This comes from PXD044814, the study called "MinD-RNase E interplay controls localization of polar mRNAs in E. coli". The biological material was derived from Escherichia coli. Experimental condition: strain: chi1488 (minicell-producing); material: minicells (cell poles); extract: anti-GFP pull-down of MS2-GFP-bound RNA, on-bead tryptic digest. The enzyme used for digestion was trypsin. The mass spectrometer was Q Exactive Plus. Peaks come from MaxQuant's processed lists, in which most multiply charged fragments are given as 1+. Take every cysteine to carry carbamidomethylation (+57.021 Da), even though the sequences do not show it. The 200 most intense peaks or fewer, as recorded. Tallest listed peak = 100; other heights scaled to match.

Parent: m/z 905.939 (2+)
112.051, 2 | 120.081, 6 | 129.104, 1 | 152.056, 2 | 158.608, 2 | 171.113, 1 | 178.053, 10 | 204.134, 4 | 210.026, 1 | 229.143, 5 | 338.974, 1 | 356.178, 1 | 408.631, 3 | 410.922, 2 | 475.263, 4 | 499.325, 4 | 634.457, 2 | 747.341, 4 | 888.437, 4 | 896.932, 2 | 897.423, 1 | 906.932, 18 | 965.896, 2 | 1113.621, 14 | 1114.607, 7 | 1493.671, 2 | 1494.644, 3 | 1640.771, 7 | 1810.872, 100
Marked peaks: 120.081 [imm(F)], 129.104 [y1-H2O+], 171.113 [b2+], 204.134 [y2+], 475.263 [y4+], 747.341 [y14++], 896.932 [precursor-H2O++], 1640.771 [y15+], 1810.872 [precursor+]
Best hit: VAFSGGEFQLNADRDGK, probable, 90%
Calculated monoisotopic mass: 1809.8646 Da | Explained intensity: 60% | Backbone bonds with an ion: 4 of 16 | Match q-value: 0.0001